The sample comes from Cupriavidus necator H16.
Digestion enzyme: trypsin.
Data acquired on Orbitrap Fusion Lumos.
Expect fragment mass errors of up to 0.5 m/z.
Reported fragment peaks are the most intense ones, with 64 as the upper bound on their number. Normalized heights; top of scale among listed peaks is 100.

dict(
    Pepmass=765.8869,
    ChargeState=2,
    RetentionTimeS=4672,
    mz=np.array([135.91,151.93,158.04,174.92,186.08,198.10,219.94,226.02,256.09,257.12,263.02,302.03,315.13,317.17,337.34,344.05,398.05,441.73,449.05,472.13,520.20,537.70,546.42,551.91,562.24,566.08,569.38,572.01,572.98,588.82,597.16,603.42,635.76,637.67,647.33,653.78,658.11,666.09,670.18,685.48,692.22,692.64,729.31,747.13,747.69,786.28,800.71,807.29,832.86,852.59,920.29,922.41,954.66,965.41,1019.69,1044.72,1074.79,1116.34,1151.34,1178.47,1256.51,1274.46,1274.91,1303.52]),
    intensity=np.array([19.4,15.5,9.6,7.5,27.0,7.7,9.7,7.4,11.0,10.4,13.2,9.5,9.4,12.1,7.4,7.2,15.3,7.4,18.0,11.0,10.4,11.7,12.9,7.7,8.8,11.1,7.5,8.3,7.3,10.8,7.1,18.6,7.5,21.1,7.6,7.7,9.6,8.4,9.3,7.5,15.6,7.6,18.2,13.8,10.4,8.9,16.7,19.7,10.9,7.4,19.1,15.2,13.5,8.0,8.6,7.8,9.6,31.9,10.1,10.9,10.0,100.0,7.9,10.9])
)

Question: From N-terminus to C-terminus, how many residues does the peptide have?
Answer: It contains 16 residues.

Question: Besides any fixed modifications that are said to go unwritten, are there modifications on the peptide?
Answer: No modifications to list.

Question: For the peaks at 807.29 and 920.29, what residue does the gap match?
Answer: Observed 113.00, residue mass 113.08, matched to leucine or isoleucine (L/I).

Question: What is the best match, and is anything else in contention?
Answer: NAAPGTVIDGNGFAAR (99%)

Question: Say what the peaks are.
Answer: 174.92: y1+, 317.17: y3+, 692.22: y7+, 807.29: y8+, 920.29: y9+, 1274.46: y13+, 637.67: y13++, 186.08: b2+, 551.91: y11-H2O++, 1256.51: y13-H2O+, 158.04: a2+ or y1-NH3+

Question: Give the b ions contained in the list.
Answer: b2.